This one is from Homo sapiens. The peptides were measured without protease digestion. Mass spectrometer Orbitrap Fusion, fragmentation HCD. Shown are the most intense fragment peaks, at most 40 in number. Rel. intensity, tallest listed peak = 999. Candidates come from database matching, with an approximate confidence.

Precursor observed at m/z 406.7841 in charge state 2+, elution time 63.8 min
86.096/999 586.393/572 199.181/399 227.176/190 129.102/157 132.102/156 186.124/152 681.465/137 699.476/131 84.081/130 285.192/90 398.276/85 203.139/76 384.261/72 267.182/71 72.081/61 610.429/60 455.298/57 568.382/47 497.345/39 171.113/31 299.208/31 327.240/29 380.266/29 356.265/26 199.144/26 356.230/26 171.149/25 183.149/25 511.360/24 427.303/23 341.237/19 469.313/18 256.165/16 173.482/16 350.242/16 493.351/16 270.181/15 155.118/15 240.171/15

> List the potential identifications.
LLGKVVAL
Estimated probability: 85%
Alternatives: LGKVLVAL, probability 10%
More than one peptide fits the precursor and some of the fragments.

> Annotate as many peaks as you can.
mz,ion
86.10,imm. L/I
586.39,y6
199.18,a2
227.18,b2
132.10,y1
186.12,int GK
681.47,b7
699.48,y7
84.08,imm. K-NH3
285.19,int GKV
398.28,int LGKV
203.14,y2
384.26,int GKVV
72.08,imm. V
610.43,b6
171.11,int LG
299.21,int LGK
327.24,int KVV
199.14,int VV
171.15,int VV-CO
511.36,b5
341.24,b7++
350.24,y7++
493.35,b5-H2O
270.18,int VVA

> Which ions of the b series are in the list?
b2, b5, b6 and b7.